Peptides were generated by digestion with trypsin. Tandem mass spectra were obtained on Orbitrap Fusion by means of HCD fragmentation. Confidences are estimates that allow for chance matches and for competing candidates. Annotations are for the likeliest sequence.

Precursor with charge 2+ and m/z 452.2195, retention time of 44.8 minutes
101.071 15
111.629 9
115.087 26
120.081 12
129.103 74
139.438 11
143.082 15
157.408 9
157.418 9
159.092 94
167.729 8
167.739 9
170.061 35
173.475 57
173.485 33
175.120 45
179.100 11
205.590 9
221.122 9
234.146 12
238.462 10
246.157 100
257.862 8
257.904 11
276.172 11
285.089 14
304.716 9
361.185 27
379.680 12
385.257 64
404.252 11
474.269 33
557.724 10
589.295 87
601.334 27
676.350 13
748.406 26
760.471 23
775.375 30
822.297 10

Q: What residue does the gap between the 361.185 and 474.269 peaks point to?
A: The residue mass of leucine or isoleucine (L/I) is 113.084, which matches the gap of 113.084.

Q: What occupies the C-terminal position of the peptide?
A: Arginine (R)

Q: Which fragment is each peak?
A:
175.120	y1
246.157	y2
361.185	y3
474.269	y4
589.295	y5
775.375	y6
379.680	y6-NH3 2+
101.071	a2
159.092	immonium W

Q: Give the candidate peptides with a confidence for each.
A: GAWDLDAR
Probability: 99%

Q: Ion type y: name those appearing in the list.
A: y1, y2, y3, y4, y5 and y6.

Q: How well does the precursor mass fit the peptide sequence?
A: Calculation gives m/z 452.2196, hence an error of -0.2 ppm.